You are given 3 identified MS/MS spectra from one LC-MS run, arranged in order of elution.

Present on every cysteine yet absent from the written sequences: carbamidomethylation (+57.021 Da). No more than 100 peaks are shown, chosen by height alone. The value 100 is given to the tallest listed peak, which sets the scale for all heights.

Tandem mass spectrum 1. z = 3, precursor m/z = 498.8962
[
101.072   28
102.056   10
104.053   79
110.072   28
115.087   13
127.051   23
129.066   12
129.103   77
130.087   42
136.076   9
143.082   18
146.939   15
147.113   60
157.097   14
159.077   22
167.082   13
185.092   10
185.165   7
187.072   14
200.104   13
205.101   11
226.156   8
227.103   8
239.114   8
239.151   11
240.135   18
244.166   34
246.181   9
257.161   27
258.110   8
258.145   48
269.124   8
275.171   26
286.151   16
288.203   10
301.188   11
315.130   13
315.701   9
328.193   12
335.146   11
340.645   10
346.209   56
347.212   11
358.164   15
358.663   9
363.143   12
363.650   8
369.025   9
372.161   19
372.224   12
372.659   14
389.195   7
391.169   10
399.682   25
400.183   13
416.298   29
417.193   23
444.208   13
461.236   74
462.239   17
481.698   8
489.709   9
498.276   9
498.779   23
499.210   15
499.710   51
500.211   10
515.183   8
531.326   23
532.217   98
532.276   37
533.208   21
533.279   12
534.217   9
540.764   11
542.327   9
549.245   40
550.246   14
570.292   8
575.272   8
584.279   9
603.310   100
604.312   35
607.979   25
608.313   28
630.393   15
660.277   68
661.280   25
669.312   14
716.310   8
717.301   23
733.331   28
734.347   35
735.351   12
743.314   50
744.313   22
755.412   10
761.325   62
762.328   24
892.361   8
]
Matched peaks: y6 (603.310), b4 (532.217), immonium M (104.053), y1-H2O (129.103), y4 (461.236), b5 (660.277), b6 (761.325), y1 (147.113), y3 (346.209), b6-H2O (743.314), y2-NH3 (258.145), y1-NH3 (130.087), y5 (532.276), y7 (734.347), y6 M+1 (604.312), immonium Q (101.072), a6 (733.331), y2-H2O (257.161), y2 (275.171), b5 M+1 (661.280), b6 M+1 (762.328), b3 (417.193), b6-H2O M+1 (744.313), internal-AN(deam)-CO (159.077), b6-H2O++ (372.161), internal-AA (143.082), y4 M+1 (462.239), b2 (286.151), internal-AN(deam) (187.072), internal-N(deam)AQ (315.130), internal-AQ (200.104), internal-AA-CO (115.087), y4-NH3 (444.208), y7 M+1 (735.351), y5 M+1 (533.279), y3 M+1 (347.212), immonium E (102.056), b7 (892.361), internal-AAN(deam) (258.110), b2-NH3 (269.124), a3 (389.195)
Best candidate: REMDQTMAAN(deam)AQK (very high, 99%)
Molecular formula: C58H99N19O23S2
Protein's organism: Homo sapiens
Residues whose order the peaks leave open: R1-E2

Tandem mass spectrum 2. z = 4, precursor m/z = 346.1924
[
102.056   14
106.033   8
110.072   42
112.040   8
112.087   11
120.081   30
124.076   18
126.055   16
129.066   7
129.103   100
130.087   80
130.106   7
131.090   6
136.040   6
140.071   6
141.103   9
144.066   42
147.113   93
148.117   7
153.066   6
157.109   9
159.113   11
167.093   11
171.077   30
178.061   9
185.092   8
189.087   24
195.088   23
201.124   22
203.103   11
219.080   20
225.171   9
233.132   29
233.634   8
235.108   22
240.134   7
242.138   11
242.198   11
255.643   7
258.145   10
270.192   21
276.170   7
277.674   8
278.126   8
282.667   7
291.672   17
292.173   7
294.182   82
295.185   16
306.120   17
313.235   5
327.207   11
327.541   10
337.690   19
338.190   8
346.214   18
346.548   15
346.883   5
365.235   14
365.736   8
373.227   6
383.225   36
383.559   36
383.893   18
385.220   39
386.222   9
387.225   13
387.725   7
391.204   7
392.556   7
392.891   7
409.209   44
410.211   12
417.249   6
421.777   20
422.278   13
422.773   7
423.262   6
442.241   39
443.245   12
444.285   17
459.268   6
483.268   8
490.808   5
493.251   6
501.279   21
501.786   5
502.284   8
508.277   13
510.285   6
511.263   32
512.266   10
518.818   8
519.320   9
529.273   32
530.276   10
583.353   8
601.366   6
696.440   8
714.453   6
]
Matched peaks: y1-H2O (129.103), y1 (147.113), y1-NH3 (130.087), immonium H (110.072), a2 (189.087), y7++ (421.777), immonium E (102.056), y6++ (365.235), y7++ M+1 (422.278), immonium R-NH3 (112.087), y8+++ (327.207), y2-H2O (258.145), y8+++ M+1 (327.541), y9++ M+1 (519.320), y9++ (518.818), y6++ M+1 (365.736), y1-H2O M+1 (130.106), y1 M+1 (148.117), y10++++ (292.173), y1-NH3 M+1 (131.090)
Best candidate: DTEGHLVRVVEK (very high, 99%)
Molecular formula: C59H100N18O20
Protein's organism: Homo sapiens
Residues whose order the peaks leave open: D1-T2, V7-E11
Another precursor seems to contribute: RLDGSVDFK, 3+, precursor 346.19. Ions: b2 (270.192), y2 (294.182), b3 (385.220), y3 (409.209), b4 (442.241), y4 (508.277), b5 (529.273)

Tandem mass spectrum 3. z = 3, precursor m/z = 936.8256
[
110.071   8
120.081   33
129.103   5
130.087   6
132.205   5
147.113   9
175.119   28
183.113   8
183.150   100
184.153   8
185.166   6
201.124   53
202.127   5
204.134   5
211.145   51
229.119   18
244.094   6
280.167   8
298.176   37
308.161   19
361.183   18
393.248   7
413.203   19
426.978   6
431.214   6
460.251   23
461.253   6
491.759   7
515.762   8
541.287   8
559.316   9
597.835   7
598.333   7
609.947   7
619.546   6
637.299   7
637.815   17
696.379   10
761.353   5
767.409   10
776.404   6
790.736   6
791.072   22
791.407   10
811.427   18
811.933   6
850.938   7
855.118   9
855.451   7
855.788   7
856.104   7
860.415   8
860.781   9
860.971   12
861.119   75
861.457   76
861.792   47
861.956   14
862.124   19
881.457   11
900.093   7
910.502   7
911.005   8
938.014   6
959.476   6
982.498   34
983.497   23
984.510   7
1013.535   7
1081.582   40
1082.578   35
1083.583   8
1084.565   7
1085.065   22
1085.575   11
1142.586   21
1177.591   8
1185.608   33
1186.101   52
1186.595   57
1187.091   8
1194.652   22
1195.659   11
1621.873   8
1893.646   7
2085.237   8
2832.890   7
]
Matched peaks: internal-PI-CO (183.150), y24++ M+2 (1186.595), a2 (201.124), y24++ M+1 (1186.101), internal-PI (211.145), y10 (1081.582), a3 (298.176), y10 M+1 (1082.578), y9 (982.498), y24++ (1185.608), immonium F (120.081), y1 (175.119), y4 (460.251), y9 M+1 (983.497), y11 (1194.652), internal-PISN(deam) (413.203), b3-H2O (308.161), y3 (361.183), b2 (229.119), y16++ (811.427), y17++ (860.971), y11 M+1 (1195.659), y8 (881.457), y6 (696.379), y7 (767.409), y5 (559.316), y26+++ (860.781), immonium H (110.071), y18++ M+1 (911.005), y24++ M+3 (1187.091), y16 (1621.873), y5++ (280.167), internal-PI-CO M+1 (184.153), y10 M+2 (1083.583), y10++ (541.287), y22++ (1084.565), y11++ M+1 (598.333), y18++ (910.502), y9++ (491.759), y11++ (597.835), y4 M+1 (461.253), y16++ M+1 (811.933), internal-ADG (244.094), a2 M+1 (202.127)
Best candidate: EVPISN(deam)GSGFVVAADGLIVTNAHVVADR (very high, 99%)
Molecular formula: C123H198N34O41
Protein's organism: Homo sapiens
Residues whose order the peaks leave open: E1-V2, P3-I4, S5-N6, G7-F10, A13-L17, A26-D27

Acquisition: The sample analysed here came from Homo sapiens. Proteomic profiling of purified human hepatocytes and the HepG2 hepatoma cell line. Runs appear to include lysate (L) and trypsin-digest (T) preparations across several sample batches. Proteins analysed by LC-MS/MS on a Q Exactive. The peptides result from digestion with trypsin. Fragmentation: HCD.